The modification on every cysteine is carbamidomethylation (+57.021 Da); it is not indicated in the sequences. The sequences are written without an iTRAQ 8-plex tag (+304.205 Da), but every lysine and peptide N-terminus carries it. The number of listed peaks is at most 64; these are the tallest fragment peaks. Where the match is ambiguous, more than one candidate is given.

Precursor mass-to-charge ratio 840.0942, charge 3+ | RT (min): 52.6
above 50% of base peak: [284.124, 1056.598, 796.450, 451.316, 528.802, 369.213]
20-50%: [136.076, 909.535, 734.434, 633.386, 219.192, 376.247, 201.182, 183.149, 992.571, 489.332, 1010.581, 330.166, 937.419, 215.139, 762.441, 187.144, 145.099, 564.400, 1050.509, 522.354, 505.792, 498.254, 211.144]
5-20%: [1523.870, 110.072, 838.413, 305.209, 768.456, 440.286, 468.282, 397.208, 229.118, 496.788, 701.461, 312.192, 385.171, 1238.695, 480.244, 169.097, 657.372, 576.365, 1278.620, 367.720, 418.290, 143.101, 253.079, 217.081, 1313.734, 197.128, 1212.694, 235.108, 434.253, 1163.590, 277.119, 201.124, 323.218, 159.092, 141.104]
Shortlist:
- EMQDEIIDFEMVPDAK (probable)
Formula: C96[13C]14H176N24[15N]2O36S2
Calculated monoisotopic mass: 2517.2592 Da
Error: +0.6 ppm
Share of listed intensity explained: 15%
Bond coverage: 8 of 15
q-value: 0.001
Residues the ladder does not order: M2-E5, F9-V12, P13-D14
Peak assignments: 451.32 is y1 | 734.43 is y4 | 937.42 is b5 | 1050.51 is b6 | 522.35 is y2 | 305.21 is whole tag | 1278.62 is b8 | 367.72 is y4^2 | 434.25 is b1 | 1163.59 is b7

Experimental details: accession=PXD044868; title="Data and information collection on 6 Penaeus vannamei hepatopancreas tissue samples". Taxon: Penaeus vannamei. Conditions of this sample: material: hepatopancreas; treatment: white spot syndrome virus infection; time: 12 h post infection. The peptides come from proteins digested with trypsin. For these measurements the instrument was Q Exactive HF.